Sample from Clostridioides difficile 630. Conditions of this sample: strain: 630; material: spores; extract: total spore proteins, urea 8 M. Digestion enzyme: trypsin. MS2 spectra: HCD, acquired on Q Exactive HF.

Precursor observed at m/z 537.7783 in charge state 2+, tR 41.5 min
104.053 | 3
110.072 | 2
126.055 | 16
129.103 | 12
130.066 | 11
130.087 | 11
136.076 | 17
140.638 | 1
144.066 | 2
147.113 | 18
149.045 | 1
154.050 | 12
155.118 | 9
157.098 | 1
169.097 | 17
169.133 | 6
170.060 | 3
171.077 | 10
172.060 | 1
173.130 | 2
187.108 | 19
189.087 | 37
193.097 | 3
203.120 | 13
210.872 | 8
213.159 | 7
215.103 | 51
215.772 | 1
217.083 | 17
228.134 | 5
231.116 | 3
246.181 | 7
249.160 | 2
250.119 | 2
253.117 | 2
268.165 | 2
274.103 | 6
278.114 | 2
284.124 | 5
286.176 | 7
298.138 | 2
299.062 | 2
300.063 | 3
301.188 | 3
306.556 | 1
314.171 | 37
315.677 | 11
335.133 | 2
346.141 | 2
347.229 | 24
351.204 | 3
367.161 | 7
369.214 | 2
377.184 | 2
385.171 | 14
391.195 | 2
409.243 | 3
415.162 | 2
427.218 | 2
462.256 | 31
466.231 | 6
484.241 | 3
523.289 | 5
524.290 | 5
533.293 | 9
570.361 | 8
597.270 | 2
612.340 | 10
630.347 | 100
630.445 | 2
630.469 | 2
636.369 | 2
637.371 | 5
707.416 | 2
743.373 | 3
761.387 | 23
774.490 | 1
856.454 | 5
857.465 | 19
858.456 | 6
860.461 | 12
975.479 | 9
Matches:
#1 VDVMPAN[Deamidated]TVK - 99%
Mods: deamidation on N7
Molecular formula: C46H79N11O16S
Theoretical neutral mass: 1073.5427 Da
Explained intensity: 68%
Bonds covered: 9 of 9
Organism: Clostridioides difficile
Measured neutral mass: 1073.542 Da
Fragment assignments: 630.35 = y_6 | 215.10 = b_2 | 189.09 = N[Deamidated]T-28 internal | 314.17 = b_3 | 462.26 = y_4 | 347.23 = y_3 | 761.39 = y_7 | 187.11 = a_2 | 147.11 = y_1 | 169.10 = PA internal | 217.08 = N[Deamidated]T internal | 385.17 = PAN[Deamidated]T internal | 203.12 = VM-28 internal | 860.46 = y_8 | 129.10 = y_1-18 | 315.68 = y_6^2 | 130.09 = y_1-17 | 612.34 = y_6-18 | 975.48 = y_9 | 533.29 = y_5 | 246.18 = y_2 | 286.18 = a_3 | 284.12 = PAN[Deamidated] internal | 104.05 = imm M | 484.24 = PAN[Deamidated]TV internal | 743.37 = y_7-18 | 231.12 = VM internal | 415.16 = MPAN[Deamidated] internal | 346.14 = DVM internal